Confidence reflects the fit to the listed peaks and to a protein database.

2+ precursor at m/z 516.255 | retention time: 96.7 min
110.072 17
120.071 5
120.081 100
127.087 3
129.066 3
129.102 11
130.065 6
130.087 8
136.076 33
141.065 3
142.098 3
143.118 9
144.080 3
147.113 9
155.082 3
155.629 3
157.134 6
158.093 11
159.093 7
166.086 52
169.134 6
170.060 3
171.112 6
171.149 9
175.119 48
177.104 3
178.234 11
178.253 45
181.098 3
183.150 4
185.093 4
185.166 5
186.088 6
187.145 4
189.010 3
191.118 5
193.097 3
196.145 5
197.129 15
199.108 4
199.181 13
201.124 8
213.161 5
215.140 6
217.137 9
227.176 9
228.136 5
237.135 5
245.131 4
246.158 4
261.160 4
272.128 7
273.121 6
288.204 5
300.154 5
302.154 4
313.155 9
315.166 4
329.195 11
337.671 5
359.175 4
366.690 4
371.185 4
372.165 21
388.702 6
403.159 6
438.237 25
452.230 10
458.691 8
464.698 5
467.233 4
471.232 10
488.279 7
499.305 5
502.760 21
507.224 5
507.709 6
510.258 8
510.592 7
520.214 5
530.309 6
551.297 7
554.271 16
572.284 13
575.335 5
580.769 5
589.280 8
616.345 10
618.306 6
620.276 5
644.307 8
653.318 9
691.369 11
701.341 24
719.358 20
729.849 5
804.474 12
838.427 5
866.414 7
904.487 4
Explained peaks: 120.081 is imm. F, 166.086 is y1, 136.076 is imm. Y, 701.341 is b6-H2O, 372.165 is b3, 719.358 is b6, 110.072 is imm. H, 554.271 is b5-H2O, 572.284 is b5, 471.232 is b4, 313.155 is y2, 866.414 is b7, 838.427 is a7
Peptide candidates:
1. YAHVTFFF - 98%
Modifications: none; Formula: C54H66N10O11; Explained intensity: 34%; Bonds covered: 5 of 7; Precursor neutral mass: 1030.495 Da; Peptide ends: one end was not made by the enzyme; Stretches of unproven order: Y1-H3

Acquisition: This one is from Moorella thermoacetica ATCC 39073. Sample conditions: strain: ATCC 39073. Digest: trypsin. Instrument: Orbitrap Fusion Lumos (fragmentation by HCD).